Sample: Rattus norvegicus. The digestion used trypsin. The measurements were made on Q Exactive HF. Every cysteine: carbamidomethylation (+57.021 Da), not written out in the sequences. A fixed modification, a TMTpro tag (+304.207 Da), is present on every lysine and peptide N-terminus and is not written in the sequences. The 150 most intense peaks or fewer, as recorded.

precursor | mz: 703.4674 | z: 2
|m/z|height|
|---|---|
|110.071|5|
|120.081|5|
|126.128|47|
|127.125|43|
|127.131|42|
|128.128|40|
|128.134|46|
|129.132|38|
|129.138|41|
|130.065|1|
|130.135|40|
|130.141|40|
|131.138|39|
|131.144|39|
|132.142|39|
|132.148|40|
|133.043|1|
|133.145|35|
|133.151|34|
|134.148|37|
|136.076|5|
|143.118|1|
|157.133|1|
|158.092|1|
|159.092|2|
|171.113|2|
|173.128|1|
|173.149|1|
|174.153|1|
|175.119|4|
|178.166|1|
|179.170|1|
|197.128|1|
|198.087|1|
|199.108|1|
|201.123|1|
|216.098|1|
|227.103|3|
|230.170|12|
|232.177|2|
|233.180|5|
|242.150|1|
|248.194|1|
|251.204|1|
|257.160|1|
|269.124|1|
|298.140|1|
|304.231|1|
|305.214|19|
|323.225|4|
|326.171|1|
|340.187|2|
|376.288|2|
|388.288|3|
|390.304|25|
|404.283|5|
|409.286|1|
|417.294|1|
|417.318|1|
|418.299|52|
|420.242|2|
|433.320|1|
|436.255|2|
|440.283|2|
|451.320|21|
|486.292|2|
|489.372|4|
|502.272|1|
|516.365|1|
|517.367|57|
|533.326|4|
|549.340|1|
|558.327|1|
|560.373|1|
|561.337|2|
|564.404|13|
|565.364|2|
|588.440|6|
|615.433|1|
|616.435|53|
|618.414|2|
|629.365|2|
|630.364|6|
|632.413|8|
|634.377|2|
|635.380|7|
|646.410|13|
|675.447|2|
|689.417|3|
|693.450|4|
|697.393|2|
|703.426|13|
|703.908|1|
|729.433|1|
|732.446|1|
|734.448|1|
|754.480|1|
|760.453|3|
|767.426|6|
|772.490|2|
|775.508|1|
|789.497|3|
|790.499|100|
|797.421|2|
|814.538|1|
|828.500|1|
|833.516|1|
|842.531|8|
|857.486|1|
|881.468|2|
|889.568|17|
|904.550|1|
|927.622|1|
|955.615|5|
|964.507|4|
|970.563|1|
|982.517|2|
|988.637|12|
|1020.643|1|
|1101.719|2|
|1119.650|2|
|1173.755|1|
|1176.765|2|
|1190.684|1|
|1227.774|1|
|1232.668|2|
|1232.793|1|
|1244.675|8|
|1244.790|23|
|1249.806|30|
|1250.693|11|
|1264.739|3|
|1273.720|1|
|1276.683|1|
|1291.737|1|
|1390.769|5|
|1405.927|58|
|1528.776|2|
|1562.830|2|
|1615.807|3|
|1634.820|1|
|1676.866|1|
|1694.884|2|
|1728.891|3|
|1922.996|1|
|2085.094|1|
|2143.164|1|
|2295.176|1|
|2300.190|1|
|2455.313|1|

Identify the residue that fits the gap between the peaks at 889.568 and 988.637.
The observed gap, 99.069, agrees with the residue mass of valine (V), 99.068.

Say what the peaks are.
tag reporter: 126.128
tag reporter: 127.125
tag reporter: 127.131
tag reporter: 128.128
tag reporter: 128.134
tag reporter: 129.132
tag reporter: 129.138
tag reporter: 130.135
tag reporter: 130.141
tag reporter: 131.138
tag reporter: 131.144
tag reporter: 132.142
tag reporter: 132.148
tag reporter: 133.145
tag reporter: 133.151
tag reporter: 134.148
int. VP: 197.128
int. PE-CO: 199.108
int. PE: 227.103
whole tag: 305.214
int. VPE: 326.171
int. PEI: 340.187
a(1): 390.304
b(1): 418.299
y(1): 451.320
a(2): 489.372
b(2): 517.367
y(2): 564.404
a(3): 588.440
b(3): 616.435
y(3): 693.450
y(4)-H2O: 772.490
y(4): 790.499
a(5): 814.538
b(5): 842.531
y(5): 889.568
a(6): 927.622
b(6): 955.615
y(6): 988.637
precursor: 1405.927

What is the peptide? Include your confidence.
1. IVVPEIK: near certain
Probable co-eluting peptide: MILLEVNNR, 2+, precursor 703.41. Ions: y(1) 175.119, y(4) 502.272, b(2) 549.340, b(4) 775.508, y(7) 857.486, b(5) 904.550, y(8) 970.563